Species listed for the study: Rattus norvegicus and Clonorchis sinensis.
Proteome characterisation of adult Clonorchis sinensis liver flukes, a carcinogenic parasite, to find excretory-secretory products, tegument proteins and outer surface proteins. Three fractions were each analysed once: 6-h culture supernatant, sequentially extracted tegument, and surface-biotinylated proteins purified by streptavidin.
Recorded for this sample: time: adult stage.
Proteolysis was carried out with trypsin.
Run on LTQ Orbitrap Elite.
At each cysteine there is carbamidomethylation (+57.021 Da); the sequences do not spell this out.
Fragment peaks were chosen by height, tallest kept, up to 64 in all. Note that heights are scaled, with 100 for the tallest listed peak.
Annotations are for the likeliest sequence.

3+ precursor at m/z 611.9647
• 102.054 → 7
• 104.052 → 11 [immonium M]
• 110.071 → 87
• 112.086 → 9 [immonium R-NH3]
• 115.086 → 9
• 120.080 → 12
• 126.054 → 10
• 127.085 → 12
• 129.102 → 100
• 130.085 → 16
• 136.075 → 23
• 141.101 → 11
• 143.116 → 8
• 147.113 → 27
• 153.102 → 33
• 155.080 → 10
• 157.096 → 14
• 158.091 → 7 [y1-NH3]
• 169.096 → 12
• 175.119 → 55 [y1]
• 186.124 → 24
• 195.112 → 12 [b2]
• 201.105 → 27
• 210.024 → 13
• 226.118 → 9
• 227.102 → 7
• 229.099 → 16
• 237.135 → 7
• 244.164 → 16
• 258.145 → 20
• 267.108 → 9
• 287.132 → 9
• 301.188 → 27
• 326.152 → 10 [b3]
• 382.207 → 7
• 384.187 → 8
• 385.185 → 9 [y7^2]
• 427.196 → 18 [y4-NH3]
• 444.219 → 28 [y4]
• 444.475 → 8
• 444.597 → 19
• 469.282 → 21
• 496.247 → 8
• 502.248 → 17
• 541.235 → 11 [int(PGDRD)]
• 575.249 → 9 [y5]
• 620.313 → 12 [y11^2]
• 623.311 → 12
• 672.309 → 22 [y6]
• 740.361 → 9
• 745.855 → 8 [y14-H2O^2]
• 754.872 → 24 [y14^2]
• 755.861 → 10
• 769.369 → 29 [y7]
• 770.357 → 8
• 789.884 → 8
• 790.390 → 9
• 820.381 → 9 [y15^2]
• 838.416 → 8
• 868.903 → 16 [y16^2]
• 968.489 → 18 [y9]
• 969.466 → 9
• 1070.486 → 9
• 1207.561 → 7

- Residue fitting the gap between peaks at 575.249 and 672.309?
  The match is proline (P): gap 97.060, residue mass 97.053.

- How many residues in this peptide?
  Number of residues: 17.

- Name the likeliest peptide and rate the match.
  - PPMPGDRDAKPPMPGDR (confident)